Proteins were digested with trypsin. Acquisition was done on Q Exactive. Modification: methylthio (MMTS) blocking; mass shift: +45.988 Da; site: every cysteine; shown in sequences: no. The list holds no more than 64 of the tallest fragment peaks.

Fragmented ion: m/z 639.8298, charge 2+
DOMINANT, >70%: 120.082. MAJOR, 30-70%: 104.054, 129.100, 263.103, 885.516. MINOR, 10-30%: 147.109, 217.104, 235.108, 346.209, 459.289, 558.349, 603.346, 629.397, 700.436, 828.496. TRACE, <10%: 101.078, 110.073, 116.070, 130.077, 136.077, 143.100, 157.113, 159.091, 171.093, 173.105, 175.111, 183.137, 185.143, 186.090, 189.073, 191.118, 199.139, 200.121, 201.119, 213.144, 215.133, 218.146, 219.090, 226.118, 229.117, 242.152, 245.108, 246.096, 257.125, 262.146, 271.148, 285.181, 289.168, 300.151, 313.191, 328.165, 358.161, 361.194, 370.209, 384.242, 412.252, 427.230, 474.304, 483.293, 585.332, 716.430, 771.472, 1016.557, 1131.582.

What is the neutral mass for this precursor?
M = (m/z − 1.00728) × 2 = 1277.645 Da.

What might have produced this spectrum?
{"FDMGGAAAVLGAAK": "confident"}

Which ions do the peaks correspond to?
120.082	imm. F
263.103	b2
104.054	imm. M
885.516	y11
235.108	a2
346.209	y4
459.289	y5
700.436	y8
629.397	y7
828.496	y10
1016.557	y12
242.152	int(AAV)
771.472	y9
257.125	int(GGAA)
1131.582	y13

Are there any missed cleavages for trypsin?
None.

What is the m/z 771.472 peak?
Ion: y9. m/z: 771.472. Corresponds to the last 9 residues (AAAVLGAAK), charge 1+.

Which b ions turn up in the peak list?
b2.

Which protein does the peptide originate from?
Cytosol aminopeptidase domain-containing protein (KY290_011528, A0ABQ7W256), residues 319 to 332; the same sequence is also encoded elsewhere (other genes: 1).